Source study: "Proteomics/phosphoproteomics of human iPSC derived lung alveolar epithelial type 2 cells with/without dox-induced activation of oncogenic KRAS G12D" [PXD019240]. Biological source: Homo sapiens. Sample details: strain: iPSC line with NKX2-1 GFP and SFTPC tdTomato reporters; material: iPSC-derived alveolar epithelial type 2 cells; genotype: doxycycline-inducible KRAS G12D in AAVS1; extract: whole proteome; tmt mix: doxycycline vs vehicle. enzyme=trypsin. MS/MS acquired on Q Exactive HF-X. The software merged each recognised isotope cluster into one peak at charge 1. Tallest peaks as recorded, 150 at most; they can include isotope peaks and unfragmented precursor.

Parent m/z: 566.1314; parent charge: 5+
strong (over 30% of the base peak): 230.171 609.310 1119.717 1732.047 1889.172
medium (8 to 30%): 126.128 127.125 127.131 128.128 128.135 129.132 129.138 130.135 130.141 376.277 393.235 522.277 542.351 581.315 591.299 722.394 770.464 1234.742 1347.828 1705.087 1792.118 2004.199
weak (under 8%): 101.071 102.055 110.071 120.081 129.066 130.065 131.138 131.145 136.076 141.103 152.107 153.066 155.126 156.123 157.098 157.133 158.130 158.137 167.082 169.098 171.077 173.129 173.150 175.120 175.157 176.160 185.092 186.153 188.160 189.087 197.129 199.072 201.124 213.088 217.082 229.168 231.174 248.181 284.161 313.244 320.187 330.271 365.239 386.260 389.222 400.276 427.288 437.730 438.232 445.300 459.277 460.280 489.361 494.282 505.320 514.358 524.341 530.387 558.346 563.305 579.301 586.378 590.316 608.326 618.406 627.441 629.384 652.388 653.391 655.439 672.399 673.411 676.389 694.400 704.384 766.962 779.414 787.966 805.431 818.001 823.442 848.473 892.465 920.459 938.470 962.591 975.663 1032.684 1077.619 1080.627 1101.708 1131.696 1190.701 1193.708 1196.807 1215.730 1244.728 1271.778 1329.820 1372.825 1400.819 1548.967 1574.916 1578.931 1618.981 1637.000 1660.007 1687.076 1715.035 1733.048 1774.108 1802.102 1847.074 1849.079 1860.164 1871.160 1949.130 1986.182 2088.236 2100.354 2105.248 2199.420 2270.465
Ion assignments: 376.28 is y1, 489.36 is y2, 618.41 is y3, 975.66 is y4, 1032.68 is y5, 1119.72 is y6, 1234.74 is y7, 1347.83 is y8, 1705.09 is y9, 1792.12 is y10, 1889.17 is y11, 2004.20 is y12, 2105.25 is y13, 393.24 is b1, 522.28 is b2, 609.31 is b3, 722.39 is b4, 823.44 is b5, 938.47 is b6, 1101.71 is y6-H2O, 1329.82 is y8-H2O, 1687.08 is y9-H2O, 1774.11 is y10-H2O, 1871.16 is y11-H2O, 1986.18 is y12-H2O, 2088.24 is y13-NH3, 591.30 is b3-H2O, 704.38 is b4-H2O, 805.43 is b5-H2O, 920.46 is b6-H2O, 365.24 is a1, 494.28 is a2, 581.32 is a3, 694.40 is a4, 157.10 is int PS-CO, 167.08 is int PS-H2O, 173.13 is int SL-CO, 185.09 is int PS, 189.09 is int ES-CO, 199.07 is int ES-H2O, 201.12 is int SL, 213.09 is int DP, 217.08 is int ES, 427.29 is int SK[TMT6plex]-H2O, 445.30 is int SK[TMT6plex], 524.34 is int PSK[TMT6plex]-H2O, 542.35 is int PSK[TMT6plex], 586.38 is int K[TMT6plex]LD, 655.44 is int PSK[TMT6plex]L, 673.41 is int SK[TMT6plex]LD, 770.46 is int PSK[TMT6plex]LD, 102.06 is E immonium, 136.08 is Y immonium, 230.17 is intact tag, 126.13 is reporter, 127.13 is reporter, 127.13 is reporter, 128.13 is reporter, 128.14 is reporter, 129.13 is reporter, 129.14 is reporter, 130.14 is reporter, 130.14 is reporter, 131.14 is reporter, 131.15 is reporter, 231.17 is intact tag M+1
Match: [TMT6plex]-YESLTDPSK[TMT6plex]LDSGK[TMT6plex]ELK[TMT6plex] (0.99)
Chemical formula: C115[13C]16H216N24[15N]4O39
Calculated mass: 2825.6198 Da
Precursor error: +0.3 ppm
Explained intensity: 81%
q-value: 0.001
Order not fixed by the main ion series: none